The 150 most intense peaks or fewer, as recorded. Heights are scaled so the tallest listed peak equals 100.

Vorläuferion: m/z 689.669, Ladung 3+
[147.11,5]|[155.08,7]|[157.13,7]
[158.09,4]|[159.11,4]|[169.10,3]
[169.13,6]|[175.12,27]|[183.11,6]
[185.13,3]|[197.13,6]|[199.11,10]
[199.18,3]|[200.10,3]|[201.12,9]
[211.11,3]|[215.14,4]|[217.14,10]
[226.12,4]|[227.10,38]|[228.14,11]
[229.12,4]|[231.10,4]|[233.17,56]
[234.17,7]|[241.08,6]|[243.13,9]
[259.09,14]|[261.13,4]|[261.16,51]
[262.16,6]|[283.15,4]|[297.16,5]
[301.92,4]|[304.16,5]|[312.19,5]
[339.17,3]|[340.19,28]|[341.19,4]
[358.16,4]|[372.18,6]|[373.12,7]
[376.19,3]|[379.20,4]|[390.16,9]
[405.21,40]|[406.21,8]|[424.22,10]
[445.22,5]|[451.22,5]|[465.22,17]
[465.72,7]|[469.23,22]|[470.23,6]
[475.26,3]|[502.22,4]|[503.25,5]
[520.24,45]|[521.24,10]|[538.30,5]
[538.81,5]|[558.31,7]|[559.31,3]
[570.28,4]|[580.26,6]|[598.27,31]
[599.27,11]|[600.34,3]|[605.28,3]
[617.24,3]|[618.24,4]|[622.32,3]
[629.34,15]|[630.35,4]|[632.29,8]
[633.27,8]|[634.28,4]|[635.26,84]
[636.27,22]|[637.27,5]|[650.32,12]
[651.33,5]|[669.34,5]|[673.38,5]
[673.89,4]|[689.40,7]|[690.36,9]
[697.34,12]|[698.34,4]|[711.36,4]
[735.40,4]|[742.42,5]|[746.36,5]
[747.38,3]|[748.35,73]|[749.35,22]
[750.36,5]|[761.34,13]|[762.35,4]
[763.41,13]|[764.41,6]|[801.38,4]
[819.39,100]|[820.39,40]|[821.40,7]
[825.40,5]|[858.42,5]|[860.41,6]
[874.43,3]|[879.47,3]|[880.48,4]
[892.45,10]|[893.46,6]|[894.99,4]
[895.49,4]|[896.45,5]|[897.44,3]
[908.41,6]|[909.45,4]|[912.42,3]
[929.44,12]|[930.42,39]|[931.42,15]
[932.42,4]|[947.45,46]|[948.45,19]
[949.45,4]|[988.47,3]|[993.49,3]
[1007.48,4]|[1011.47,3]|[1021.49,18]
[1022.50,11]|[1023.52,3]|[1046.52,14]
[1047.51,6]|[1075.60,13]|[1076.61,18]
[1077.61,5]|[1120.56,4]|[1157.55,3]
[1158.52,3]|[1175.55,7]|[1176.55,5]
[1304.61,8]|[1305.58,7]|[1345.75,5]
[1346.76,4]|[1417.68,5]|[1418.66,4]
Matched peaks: AL-CO internal = 157.13, y1-NH3 = 158.09, y1 = 175.12, AL internal = 185.13, PE-CO internal = 199.11, QA internal = 200.10, EV-CO internal = 201.12, EV-H2O internal = 211.11, EI-CO internal = 215.14, PE internal = 227.10, VQ internal = 228.14, EV internal = 229.12, TE internal = 231.10, a2 = 233.17, a2 13C = 234.17, EE-H2O internal = 241.08, EI internal = 243.13, EE internal = 259.09, b2 = 261.16, b2 13C = 262.16, y2 = 304.16, PEI internal = 340.19, PEI internal 13C = 341.19, EEV internal = 358.16, EIE internal = 372.18, YPE internal = 390.16, y3 = 405.21, y3 13C = 406.21, b3 = 424.22, y8-H2O++ = 465.22, y8-H2O++ 13C = 465.72, PEIE internal = 469.23, PEIE internal 13C = 470.23, y4-H2O = 502.22, y4 = 520.24, y4 13C = 521.24, PEIEE internal = 598.27, PEIEE internal 13C = 599.27, y5-NH3 = 618.24, a5 = 622.32, y5 = 635.26, y5 13C = 636.27, y5 13C2 = 637.27, b5 = 650.32, PEIEEV internal = 697.34, y6 = 748.35, y6 13C = 749.35, y6 13C2 = 750.36, b6 = 763.41, b6 13C = 764.41, y7-H2O = 801.38, y7 = 819.39, y7 13C = 820.39, b7-H2O = 874.43, b7 = 892.45, b7 13C = 893.46, y8-H2O = 929.44, y8-NH3 = 930.42, y8-NH3 13C = 931.42, y8-NH3 13C2 = 932.42, y8 = 947.45, y8 13C = 948.45, y8 13C2 = 949.45, a8 = 993.49, b8 = 1021.49, b8 13C = 1022.50, y9 = 1046.52, b9 = 1120.56, y10-H2O = 1157.55, y10-NH3 = 1158.52, y10 = 1175.55, y10 13C = 1176.55, y11 = 1304.61, y12 = 1417.68
Top hit: IFYPEIEEVQALDDTER (near certain)
Bonds covered: 14 of 16; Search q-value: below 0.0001; Protein's organism: Homo sapiens; Precursor neutral mass: 2065.985 Da; Order not fixed by the main ion series: I1-F2, P4-E5

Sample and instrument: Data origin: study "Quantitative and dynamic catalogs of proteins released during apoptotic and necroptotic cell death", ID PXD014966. The sample material stems from Homo sapiens. Sample conditions: time: 7 h; method: label-free. Enzyme: trypsin. The fragments were produced by HCD.